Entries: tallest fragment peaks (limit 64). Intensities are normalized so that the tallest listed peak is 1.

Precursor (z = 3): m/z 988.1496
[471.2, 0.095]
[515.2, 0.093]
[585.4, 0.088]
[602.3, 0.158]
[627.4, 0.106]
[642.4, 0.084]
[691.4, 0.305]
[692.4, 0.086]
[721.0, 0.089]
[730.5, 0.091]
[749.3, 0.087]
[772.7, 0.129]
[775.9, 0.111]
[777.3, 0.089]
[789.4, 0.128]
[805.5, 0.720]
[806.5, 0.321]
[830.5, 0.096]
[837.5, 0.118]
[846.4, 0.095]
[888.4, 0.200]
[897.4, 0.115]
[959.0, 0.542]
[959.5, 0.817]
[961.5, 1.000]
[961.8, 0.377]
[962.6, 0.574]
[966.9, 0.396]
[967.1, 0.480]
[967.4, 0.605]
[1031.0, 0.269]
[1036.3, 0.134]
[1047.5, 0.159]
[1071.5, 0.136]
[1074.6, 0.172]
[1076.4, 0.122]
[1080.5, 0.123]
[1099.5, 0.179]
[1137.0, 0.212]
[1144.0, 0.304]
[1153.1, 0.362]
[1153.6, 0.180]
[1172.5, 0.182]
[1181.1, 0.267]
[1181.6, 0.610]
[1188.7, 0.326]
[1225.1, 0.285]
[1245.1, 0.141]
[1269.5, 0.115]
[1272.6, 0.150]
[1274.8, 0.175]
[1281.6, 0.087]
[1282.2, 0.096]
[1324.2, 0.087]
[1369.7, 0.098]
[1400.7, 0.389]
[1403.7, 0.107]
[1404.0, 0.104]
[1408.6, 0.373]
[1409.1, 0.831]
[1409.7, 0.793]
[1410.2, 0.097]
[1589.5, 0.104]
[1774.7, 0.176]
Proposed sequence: ADTNLSGPGYANQIDAWNLGVNGGLM(+15.99)GIK, 90%
Elemental formula: C128H200N36O43S
Calculated monoisotopic mass: 2961.4291 Da
Precursor error: -0.7 ppm
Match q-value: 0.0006
Source protein: Porin (BAE27_08655, A0A1E7YM41)
Location: 250-278
Protein's organism: Acidithiobacillus caldus
Residues whose order the peaks leave open: A1-N4, G7-A11, N12-Q13, I14-W17, G20-V21, G23-I28
Peaks accounted for: 515.2 b5, 602.3 b6, 642.4 b7-NH3, 691.4 y7, 692.4 y7 iso1, 805.5 y8, 806.5 y8 iso1, 837.5 y16++, 888.4 b17++, 959.5 b10-NH3, 961.5 y10, 1047.5 b11, 1074.6 y11, 1137.0 b22++, 1181.1 y23++, 1188.7 y12, 1272.6 b13-NH3, 1281.6 y25++, 1409.1 b28++, 1774.7 b17

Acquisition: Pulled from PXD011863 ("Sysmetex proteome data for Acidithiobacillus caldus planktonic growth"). The biological source of the sample is Acidithiobacillus caldus. Part of a biomining project studying planktonic and mineral-attached (biofilm) cells of acidophilic bacteria during chalcopyrite bioleaching, alone or in combinations and inoculation orders. This dataset holds proteomes of planktonic Acidithiobacillus caldus cells. Experimental condition: material: planktonic cells. The protein sample was treated with trypsin for digestion. The instrument was LTQ Orbitrap Elite. Low-resolution MS/MS; allow 0.5 m/z on fragment masses.